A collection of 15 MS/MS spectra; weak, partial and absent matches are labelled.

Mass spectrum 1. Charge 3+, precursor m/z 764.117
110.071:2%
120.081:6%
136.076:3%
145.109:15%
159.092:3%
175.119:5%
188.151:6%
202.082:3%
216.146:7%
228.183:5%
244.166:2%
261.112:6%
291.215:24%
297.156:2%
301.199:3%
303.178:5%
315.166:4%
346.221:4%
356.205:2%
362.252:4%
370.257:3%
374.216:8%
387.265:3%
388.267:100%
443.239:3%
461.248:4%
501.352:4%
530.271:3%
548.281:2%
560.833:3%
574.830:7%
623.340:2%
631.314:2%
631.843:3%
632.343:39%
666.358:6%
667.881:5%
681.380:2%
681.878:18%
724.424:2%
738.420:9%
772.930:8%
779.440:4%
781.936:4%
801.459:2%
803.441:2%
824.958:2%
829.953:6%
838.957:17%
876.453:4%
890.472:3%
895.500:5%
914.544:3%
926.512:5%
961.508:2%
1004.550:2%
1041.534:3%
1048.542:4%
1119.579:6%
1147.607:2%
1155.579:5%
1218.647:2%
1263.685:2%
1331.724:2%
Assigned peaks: 145.109 is whole tag; 188.151 is a1; 202.082 is internal SN; 216.146 is b1; 291.215 is y1; 297.156 is internal LSN-18; 303.178 is b2; 315.166 is internal LSN; 346.221 is a3; 356.205 is b3-18; 370.257 is y2-18; 374.216 is b3; 388.267 is y2; 443.239 is b4-18; 461.248 is b4; 501.352 is y3; 530.271 is b5-18; 548.281 is b5; 574.830 is b9^2; 623.340 is b10-18^2; 631.314 is b6-18; 632.343 is b10^2; 681.878 is b11^2; 738.420 is b12^2; 772.930 is b13-18^2; 781.936 is b13^2; 829.953 is b14-18^2; 838.957 is b14^2; 876.453 is b8; 895.500 is b15^2; 1263.685 is b10
Interpretation: [+144.1021]-ASASSTNLK[+144.1021]DVLSNLIPK[+144.1021] [99%]
Explained intensity: 75%; Source protein: Citrate synthase, mitochondrial (Cs, Q9CZU6); Measured neutral mass: 2289.329 Da; Order not fixed by the main ion series: T6-L8

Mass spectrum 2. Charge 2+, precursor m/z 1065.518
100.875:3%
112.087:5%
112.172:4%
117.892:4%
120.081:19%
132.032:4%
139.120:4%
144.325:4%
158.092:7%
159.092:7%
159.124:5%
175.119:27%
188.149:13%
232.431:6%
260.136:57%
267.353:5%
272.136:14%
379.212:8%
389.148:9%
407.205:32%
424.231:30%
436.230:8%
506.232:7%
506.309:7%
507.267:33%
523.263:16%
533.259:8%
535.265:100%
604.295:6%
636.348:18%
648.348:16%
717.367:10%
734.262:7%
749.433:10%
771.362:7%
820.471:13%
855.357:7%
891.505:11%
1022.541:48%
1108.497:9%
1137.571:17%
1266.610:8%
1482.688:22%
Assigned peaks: 112.087 is imm(R-17); 120.081 is imm(F); 158.092 is y1-17; 175.119 is y1; 260.136 is b1; 272.136 is y2-17; 379.212 is a2; 389.148 is internal DMAA; 407.205 is b2; 436.230 is y3; 506.232 is y4-17; 507.267 is a3; 523.263 is y4; 535.265 is b3; 636.348 is y5; 648.348 is b4; 717.367 is b5-18; 749.433 is y6; 820.471 is y7; 891.505 is y8; 1022.541 is y9; 1108.497 is b8; 1137.571 is y10; 1266.610 is y11; 1482.688 is y13
Interpretation: [+144.1021]-DFQLSEEDMAAILSFNR [99%]
Explained intensity: 80%; Measured neutral mass: 2129.021 Da; Order not fixed by the main ion series: S5-E6, F15-N16

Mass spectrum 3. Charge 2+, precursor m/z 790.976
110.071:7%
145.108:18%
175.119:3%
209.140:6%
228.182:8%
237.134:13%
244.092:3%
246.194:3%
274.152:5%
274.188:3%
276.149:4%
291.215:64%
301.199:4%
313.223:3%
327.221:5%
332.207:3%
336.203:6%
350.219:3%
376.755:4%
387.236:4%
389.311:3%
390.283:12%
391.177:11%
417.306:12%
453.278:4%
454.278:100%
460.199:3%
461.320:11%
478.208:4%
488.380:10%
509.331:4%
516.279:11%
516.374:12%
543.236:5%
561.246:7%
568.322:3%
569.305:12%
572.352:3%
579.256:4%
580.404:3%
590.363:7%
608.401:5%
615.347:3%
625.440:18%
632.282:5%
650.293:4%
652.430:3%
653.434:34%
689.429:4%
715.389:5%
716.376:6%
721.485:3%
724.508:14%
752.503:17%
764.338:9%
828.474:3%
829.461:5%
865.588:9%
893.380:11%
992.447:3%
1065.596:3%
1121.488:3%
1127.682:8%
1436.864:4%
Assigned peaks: 110.071 is imm(H); 145.108 is whole tag; 209.140 is internal VH-28; 237.134 is internal VH; 274.188 is y1-17; 291.215 is y1; 336.203 is internal VHV; 350.219 is internal HVI; 376.755 is b4^2; 389.311 is a1; 417.306 is b1; 454.278 is y2; 488.380 is a2; 516.374 is b2; 569.305 is y3; 625.440 is a3; 653.434 is b3; 716.376 is y4; 724.508 is a4; 752.503 is b4; 829.461 is y5; 865.588 is b5; 1127.682 is b7
Interpretation: [+144.1021]-K[+144.1021]VHVIFN[+0.9840]YK[+144.1021] [99%]
Explained intensity: 65%; Source protein: Calreticulin (Calr, P14211); Measured neutral mass: 1579.937 Da; Order not fixed by the main ion series: none

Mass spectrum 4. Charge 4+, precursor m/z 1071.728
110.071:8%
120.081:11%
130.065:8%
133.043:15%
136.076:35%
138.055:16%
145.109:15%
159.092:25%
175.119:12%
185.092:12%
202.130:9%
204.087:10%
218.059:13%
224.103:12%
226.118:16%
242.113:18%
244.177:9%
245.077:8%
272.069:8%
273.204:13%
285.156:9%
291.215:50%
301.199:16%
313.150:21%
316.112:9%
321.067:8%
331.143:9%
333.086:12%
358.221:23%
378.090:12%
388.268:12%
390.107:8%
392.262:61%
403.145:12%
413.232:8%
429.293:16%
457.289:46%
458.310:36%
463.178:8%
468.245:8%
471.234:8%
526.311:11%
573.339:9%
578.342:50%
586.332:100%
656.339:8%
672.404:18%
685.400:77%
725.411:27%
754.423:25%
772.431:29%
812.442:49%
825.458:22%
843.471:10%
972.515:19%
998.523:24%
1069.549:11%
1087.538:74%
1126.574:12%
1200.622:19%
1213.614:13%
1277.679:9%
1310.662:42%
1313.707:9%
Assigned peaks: 120.081 is imm(F); 133.043 is imm(C(cam)); 136.076 is imm(Y); 145.109 is whole tag; 159.092 is imm(W); 185.092 is internal PS; 218.059 is internal C[+57.0215]G; 224.103 is internal PSG-18; 242.113 is internal PSG; 244.177 is b1; 245.077 is internal ED; 273.204 is y1-18; 291.215 is y1; 313.150 is internal PSGA; 316.112 is internal AED; 321.067 is internal C[+57.0215]C[+57.0215]; 331.143 is internal C[+57.0215]GI; 333.086 is internal C[+57.0215]GD; 358.221 is b2; 378.090 is internal C[+57.0215]C[+57.0215]G; 390.107 is internal C[+57.0215]GDG; 392.262 is y2; 403.145 is internal SAED; 429.293 is a3; 457.289 is b3; 578.342 is y3; 586.332 is b4; 685.400 is b5; 725.411 is y4; 754.423 is b6-18; 772.431 is b6; 812.442 is y5; 825.458 is b7-18; 843.471 is b7; 972.515 is b8; 998.523 is y6; 1069.549 is y7; 1087.538 is b9; 1126.574 is y8; 1200.622 is b10; 1213.614 is y9; 1310.662 is y10; 1313.707 is b11
Interpretation: [+144.1021]-VNVEVSAEDLLTC[+57.0215]C[+57.0215]GIQC[+57.0215]GDGC[+57.0215]N[+0.9840]GGYPSGAWSFWTK[+144.1021] [80%]
Measured neutral mass: 4282.883 Da

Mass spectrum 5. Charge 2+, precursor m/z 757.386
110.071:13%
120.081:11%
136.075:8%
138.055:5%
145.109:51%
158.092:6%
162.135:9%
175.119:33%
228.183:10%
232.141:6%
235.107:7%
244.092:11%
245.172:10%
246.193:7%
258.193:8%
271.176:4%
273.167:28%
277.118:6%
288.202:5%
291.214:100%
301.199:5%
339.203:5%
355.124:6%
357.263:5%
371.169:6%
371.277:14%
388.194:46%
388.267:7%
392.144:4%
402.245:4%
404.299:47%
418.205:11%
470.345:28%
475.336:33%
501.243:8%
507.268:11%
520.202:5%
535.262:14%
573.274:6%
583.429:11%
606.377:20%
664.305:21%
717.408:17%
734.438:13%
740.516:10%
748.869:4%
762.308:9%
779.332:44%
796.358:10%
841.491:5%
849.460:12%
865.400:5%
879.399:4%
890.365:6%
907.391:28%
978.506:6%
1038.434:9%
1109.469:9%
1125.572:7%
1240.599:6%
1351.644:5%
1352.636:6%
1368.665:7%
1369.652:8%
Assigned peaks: 120.081 is imm(F); 145.109 is whole tag; 244.092 is internal DQ; 245.172 is a1; 273.167 is b1; 277.118 is internal FE; 291.214 is y1; 371.169 is b2-17; 388.194 is b2; 392.144 is internal DFE; 404.299 is y2; 475.336 is y3; 507.268 is a3; 520.202 is internal FEDQ; 535.262 is b3; 606.377 is y4; 664.305 is b4; 717.408 is y5-17; 734.438 is y5; 762.308 is b5-17; 779.332 is b5; 849.460 is y6; 879.399 is a6; 890.365 is b6-17; 907.391 is b6; 978.506 is y7; 1038.434 is b7; 1109.469 is b8; 1125.572 is y8; 1240.599 is y9
Interpretation: [+144.1021]-QDFEDQMALK[+144.1021] selected as M+1 [99%]
Explained intensity: 67%; Source protein: Meiosis-specific nuclear structural protein 1 (Mns1, Q61884); Measured neutral mass: 1512.757 Da (M+1 peak); Order not fixed by the main ion series: none

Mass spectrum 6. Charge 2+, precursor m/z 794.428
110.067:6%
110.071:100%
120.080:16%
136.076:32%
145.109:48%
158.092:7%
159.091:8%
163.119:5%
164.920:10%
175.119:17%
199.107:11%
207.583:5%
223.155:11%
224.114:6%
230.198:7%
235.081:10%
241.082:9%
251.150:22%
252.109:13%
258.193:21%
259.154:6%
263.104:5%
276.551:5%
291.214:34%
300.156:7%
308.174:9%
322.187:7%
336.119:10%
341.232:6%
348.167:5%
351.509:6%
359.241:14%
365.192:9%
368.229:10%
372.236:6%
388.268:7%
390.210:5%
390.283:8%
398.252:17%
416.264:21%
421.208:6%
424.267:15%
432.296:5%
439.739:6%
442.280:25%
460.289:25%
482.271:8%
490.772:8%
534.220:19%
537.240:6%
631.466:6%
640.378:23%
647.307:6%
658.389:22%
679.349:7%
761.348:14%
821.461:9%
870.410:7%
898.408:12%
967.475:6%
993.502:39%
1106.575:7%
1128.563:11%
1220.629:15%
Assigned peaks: 110.071 is imm(H); 136.076 is imm(Y); 145.109 is whole tag; 199.107 is internal TP; 223.155 is internal HL-28; 224.114 is internal NH-28; 230.198 is a1; 251.150 is internal HL; 252.109 is internal NH; 258.193 is b1; 300.156 is internal TTP; 336.119 is internal YGD; 341.232 is b2-18; 359.241 is b2; 365.192 is internal LNH; 368.229 is y3; 432.296 is a3; 442.280 is b3-18; 460.289 is b3; 482.271 is y4; 534.220 is internal PTYGD; 640.378 is b5-18; 647.307 is internal PTYGDL; 658.389 is b5; 679.349 is b11^2; 993.502 is b8; 1106.575 is b9; 1128.563 is y10; 1220.629 is b10
Interpretation: [+144.1021]-LTTPTYGDLNHLV [99%]
Explained intensity: 62%; Measured neutral mass: 1586.841 Da; Order not fixed by the main ion series: P4-T5, Y6-D8, L12-V13

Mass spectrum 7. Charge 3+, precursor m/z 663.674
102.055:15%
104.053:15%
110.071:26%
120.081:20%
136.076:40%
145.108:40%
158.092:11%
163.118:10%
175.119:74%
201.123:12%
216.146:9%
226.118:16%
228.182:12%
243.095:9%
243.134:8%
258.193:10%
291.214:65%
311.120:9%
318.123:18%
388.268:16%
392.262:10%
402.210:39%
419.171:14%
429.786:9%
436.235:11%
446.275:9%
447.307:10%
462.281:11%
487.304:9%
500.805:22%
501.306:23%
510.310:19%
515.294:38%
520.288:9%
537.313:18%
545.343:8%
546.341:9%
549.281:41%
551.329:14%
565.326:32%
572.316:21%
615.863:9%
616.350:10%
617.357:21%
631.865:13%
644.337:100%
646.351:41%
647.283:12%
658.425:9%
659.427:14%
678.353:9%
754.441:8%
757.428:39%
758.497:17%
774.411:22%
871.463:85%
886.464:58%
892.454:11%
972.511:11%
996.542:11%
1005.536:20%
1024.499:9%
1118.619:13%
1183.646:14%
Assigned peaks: 102.055 is imm(E); 104.053 is imm(M); 145.108 is whole tag; 158.092 is y1-17; 175.119 is y1; 216.146 is b1; 226.118 is internal PQ; 243.134 is internal EL; 402.210 is b3; 436.235 is y8^2; 515.294 is b4; 644.337 is b5; 646.351 is y6; 757.428 is b6; 774.411 is y7; 871.463 is y8; 886.464 is b7; 972.511 is y9
Interpretation: [+144.1021]-AGELELEMTPQGTLAER [99%]
Explained intensity: 46%; Measured neutral mass: 1988.000 Da; Order not fixed by the main ion series: G2-E3, G12-E16

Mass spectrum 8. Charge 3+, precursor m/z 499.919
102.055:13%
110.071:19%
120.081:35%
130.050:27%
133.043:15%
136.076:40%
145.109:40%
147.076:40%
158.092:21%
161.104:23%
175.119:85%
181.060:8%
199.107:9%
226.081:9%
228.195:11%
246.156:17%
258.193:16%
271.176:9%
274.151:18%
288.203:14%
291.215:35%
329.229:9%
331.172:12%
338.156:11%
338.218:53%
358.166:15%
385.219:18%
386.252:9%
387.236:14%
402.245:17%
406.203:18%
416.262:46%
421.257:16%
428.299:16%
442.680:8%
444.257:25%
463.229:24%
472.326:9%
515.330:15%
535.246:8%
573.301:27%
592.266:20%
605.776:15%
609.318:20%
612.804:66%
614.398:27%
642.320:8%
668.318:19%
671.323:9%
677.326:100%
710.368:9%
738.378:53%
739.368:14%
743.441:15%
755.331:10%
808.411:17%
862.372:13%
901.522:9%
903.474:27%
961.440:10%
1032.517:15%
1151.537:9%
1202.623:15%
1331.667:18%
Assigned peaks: 102.055 is imm(E); 133.043 is imm(C(cam)); 145.109 is whole tag; 158.092 is y1-17; 175.119 is y1; 246.156 is a1; 271.176 is y2-17; 274.151 is b1; 288.203 is y2; 331.172 is b2; 385.219 is y3-17; 402.245 is y3; 416.262 is a3; 444.257 is b3; 463.229 is y7^2; 515.330 is y4; 573.301 is b4; 612.804 is y10^2; 614.398 is y5
Interpretation: [+144.1021]-EGIEC[+57.0215]EVINLR, carrying a sodium ion in place of a proton (+21.982 Da) at an undetermined site [90%]
Source protein: Pyruvate dehydrogenase E1 component subunit beta, mitochondrial (Pdhb, Q9D051); Measured neutral mass: 1496.735 Da

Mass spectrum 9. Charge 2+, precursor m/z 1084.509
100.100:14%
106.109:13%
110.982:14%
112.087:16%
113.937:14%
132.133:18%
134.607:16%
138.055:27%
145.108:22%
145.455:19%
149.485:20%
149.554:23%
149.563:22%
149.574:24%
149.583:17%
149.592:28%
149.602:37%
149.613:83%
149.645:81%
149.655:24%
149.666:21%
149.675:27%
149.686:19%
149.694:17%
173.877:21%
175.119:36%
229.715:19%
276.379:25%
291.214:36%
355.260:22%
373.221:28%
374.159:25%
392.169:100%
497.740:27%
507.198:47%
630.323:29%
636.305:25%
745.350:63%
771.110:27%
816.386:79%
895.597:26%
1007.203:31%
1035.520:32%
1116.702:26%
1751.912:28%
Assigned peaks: 112.087 is imm(R-17); 145.108 is whole tag; 175.119 is y1; 373.221 is b2; 374.159 is y3-18; 392.169 is y3; 507.198 is y4; 630.323 is b4; 745.350 is b5; 816.386 is b6
Interpretation: [+144.1021]-LDQEDALLGSYPVDDGC[+57.0215]R selected as M+1 [90%]
Explained intensity: 32%; Source protein: Tubulin-folding cofactor B (Tbcb, Q9D1E6); Measured neutral mass: 2167.003 Da (M+1 peak); Order not fixed by the main ion series: L1-D2, Q3-E4, L7-D14, G16-C17

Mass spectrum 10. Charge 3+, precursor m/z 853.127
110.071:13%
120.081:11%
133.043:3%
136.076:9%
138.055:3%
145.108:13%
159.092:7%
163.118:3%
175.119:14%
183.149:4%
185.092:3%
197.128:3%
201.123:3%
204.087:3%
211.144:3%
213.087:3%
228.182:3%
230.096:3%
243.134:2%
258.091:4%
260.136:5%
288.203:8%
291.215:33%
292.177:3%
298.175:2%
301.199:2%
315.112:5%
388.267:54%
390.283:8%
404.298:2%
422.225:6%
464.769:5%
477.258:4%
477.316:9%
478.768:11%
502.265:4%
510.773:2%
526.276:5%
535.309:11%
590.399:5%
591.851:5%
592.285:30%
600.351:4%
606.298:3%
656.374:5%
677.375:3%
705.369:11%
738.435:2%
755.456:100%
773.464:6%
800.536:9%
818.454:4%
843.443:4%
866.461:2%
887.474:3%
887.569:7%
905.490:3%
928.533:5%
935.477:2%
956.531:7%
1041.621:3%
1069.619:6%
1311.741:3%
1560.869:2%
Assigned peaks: 120.081 is imm(F); 133.043 is imm(C(cam)); 145.108 is whole tag; 291.215 is y1; 315.112 is internal GPC[+57.0215]; 388.267 is y2; 422.225 is b6^2; 478.768 is b7^2; 535.309 is b8^2; 591.851 is b9^2; 656.374 is b10^2; 843.443 is b6; 905.490 is y15-18^2; 928.533 is a7; 956.531 is b7; 1041.621 is a8; 1069.619 is b8; 1311.741 is b10
Interpretation: [+144.1021]-AVREENLLLEAFGPC[+57.0215]LPDPK[+144.1021] selected as M+1 [90%]
Explained intensity: 36%; Source protein: Calaxin (Clxn, Q9D3N2); Measured neutral mass: 2556.359 Da (M+1 peak); Order not fixed by the main ion series: A1-N6, A11-D18

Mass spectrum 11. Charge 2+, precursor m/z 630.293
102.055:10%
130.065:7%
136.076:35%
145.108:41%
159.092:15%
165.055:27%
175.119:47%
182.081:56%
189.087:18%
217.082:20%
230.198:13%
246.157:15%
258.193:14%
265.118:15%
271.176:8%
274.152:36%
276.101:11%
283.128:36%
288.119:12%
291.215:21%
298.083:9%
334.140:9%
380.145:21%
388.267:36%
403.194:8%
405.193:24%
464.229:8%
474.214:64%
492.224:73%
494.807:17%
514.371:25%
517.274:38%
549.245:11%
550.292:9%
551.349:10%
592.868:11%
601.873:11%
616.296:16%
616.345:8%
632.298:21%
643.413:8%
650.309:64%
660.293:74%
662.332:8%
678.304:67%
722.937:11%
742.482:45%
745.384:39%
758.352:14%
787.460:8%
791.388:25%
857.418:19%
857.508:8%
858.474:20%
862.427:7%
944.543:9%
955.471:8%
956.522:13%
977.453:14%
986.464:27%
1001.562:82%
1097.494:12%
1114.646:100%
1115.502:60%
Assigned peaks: 102.055 is imm(E); 136.076 is imm(Y); 145.108 is whole tag; 159.092 is imm(W); 182.081 is y1; 246.157 is a1; 265.118 is y2-18; 274.152 is b1; 283.128 is y2; 288.119 is internal ADT; 380.145 is y3-18; 405.193 is b2; 464.229 is a3; 474.214 is b3-18; 492.224 is b3; 650.309 is a4; 660.293 is b4-18; 678.304 is b4; 791.388 is b5; 862.427 is b6; 977.453 is b7
Interpretation: [+144.1021]-EMSWIADTY [99%]
Explained intensity: 44%; Source protein: Glutamate dehydrogenase 1, mitochondrial (Glud1, P26443); Measured neutral mass: 1258.571 Da; Order not fixed by the main ion series: none

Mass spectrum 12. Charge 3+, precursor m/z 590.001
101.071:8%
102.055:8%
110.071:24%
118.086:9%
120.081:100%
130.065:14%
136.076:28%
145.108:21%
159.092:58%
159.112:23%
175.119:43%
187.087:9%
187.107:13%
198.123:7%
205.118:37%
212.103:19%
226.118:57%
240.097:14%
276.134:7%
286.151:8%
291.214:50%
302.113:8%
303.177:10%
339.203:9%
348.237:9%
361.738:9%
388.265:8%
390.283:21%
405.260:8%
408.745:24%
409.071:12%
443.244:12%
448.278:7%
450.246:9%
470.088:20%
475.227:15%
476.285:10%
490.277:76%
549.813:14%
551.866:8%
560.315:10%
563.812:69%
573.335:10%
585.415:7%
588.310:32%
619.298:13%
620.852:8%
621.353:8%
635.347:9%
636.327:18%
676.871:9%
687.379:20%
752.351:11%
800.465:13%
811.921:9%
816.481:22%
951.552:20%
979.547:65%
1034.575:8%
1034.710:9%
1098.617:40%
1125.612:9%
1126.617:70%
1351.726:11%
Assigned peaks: 101.071 is imm(Q); 118.086 is y1; 120.081 is imm(F); 136.076 is imm(Y); 145.108 is whole tag; 187.107 is y2-18; 205.118 is y2; 339.203 is internal PQI; 408.745 is b6^2; 448.278 is b2; 490.277 is b7^2; 563.812 is b8^2; 816.481 is b6; 951.552 is a7; 979.547 is b7; 1098.617 is a8; 1126.617 is b8; 1351.726 is b10
Interpretation: [+144.1021]-FRPSIAYFPQIVSV [99%]
Explained intensity: 47%; Source protein: Isochorismatase domain-containing protein 2A (Isoc2a, P85094); Measured neutral mass: 1766.981 Da; Order not fixed by the main ion series: F1-R2, P3-A6, P9-Q10, I11-V12

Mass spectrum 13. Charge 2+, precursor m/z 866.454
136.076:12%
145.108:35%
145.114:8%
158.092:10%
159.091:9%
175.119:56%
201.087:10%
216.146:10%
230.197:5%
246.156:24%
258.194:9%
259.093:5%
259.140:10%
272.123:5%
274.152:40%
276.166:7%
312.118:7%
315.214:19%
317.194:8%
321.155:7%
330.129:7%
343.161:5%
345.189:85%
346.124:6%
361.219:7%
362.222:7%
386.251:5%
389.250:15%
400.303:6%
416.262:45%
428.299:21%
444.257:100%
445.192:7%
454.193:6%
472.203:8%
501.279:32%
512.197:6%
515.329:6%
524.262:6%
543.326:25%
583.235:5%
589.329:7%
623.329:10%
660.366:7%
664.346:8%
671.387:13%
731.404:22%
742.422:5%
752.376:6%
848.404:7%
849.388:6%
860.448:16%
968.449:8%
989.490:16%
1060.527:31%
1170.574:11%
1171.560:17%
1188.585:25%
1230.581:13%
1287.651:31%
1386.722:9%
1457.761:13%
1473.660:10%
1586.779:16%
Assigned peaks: 145.108 is whole tag; 158.092 is y1-17; 175.119 is y1; 201.087 is internal AE; 246.156 is a1; 259.093 is internal EE; 259.140 is y2-17; 272.123 is internal EAA; 274.152 is b1; 276.166 is y2; 312.118 is internal AEE-18; 317.194 is a2; 330.129 is internal AEE; 343.161 is internal EAAA; 345.189 is b2; 389.250 is y3; 416.262 is a3; 444.257 is b3; 515.329 is a4; 543.326 is b4; 589.329 is y5; 660.366 is y6; 671.387 is b5; 731.404 is y7; 742.422 is b6; 860.448 is y8; 989.490 is y9; 1060.527 is y10; 1170.574 is y11-18; 1171.560 is y11-17; 1188.585 is y11; 1287.651 is y12; 1386.722 is y13; 1457.761 is y14
Interpretation: [+144.1021]-EAVVQAEEAAAEITR selected as M+1 [99%]
Explained intensity: 72%; Source protein: Nucleolar protein 56 (Nop56, Q9D6Z1); Measured neutral mass: 1730.893 Da (M+1 peak); Order not fixed by the main ion series: A11-E12

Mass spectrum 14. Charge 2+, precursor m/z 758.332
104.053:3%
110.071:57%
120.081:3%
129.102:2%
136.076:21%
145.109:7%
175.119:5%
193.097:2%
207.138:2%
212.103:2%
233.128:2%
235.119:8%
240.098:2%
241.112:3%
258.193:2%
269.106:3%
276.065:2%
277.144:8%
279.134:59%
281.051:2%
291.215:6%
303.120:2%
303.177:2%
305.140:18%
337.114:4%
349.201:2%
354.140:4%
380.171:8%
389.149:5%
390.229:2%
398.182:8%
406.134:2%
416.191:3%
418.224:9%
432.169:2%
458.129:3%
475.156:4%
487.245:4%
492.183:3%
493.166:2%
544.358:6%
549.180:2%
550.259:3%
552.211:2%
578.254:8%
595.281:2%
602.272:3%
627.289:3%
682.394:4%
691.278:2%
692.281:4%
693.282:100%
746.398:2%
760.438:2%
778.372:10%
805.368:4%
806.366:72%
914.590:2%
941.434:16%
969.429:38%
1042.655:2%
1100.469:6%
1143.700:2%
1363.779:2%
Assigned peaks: 104.053 is imm(M); 110.071 is imm(H); 136.076 is imm(Y); 145.109 is whole tag; 235.119 is internal HP; 241.112 is internal MH-28; 269.106 is internal MH; 276.065 is internal C[+57.0215]D; 277.144 is a1; 279.134 is y2; 305.140 is b1; 389.149 is internal LC[+57.0215]D; 390.229 is a2; 398.182 is y3-18; 416.191 is y3; 418.224 is b2; 432.169 is internal YMH; 550.259 is a3; 552.211 is internal C[+57.0215]DLY; 578.254 is b3; 693.282 is b4; 778.372 is a5; 806.366 is b5; 941.434 is a6; 969.429 is b6; 1100.469 is b7
Interpretation: [+144.1021]-C[+57.0215]LC[+57.0215]DLYMHPY [99%]
Explained intensity: 81%; Source protein: Outer dense fiber protein 1 (Odf1, Q61999); Measured neutral mass: 1514.649 Da; Order not fixed by the main ion series: P9-Y10

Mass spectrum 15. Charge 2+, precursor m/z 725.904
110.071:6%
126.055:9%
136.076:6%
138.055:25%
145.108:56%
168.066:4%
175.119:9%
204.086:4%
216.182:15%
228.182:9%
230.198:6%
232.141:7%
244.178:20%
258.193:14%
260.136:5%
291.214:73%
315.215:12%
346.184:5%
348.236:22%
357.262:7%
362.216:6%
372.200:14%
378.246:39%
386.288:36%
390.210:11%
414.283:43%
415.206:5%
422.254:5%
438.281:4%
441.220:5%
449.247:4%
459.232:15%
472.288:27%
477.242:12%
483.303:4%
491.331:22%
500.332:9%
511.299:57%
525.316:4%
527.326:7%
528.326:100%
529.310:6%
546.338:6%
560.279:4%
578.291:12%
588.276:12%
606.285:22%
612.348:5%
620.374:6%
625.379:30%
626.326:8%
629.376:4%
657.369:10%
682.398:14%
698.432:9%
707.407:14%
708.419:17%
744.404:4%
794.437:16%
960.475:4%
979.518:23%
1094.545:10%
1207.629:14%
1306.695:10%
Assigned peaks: 145.108 is whole tag; 216.182 is a1; 244.178 is b1; 291.214 is y1; 357.262 is b2; 378.246 is y2; 472.288 is b3; 491.331 is y3; 511.299 is b4-18; 529.310 is b4; 620.374 is y4; 629.376 is a5; 657.369 is b5; 707.407 is y5; 744.404 is b6; 794.437 is y6; 960.475 is b8; 979.518 is y8; 1094.545 is y9; 1207.629 is y10
Interpretation: [+144.1021]-VLN[+0.9840]GQSSELSK[+144.1021] [99%]
Explained intensity: 42%; Source protein: Protein SPATA31F3 (Spata31f3, Q80YD3); Measured neutral mass: 1449.793 Da; Order not fixed by the main ion series: none

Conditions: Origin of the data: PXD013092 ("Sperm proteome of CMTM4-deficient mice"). The sample was prepared from Mus musculus. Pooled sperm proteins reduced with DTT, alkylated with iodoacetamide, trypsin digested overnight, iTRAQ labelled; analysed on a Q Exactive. Experimental condition: material: sperm; itraq mix: Cmtm4 knockout and wild type. The proteins underwent trypsin digestion. Spectra were acquired on Q Exactive.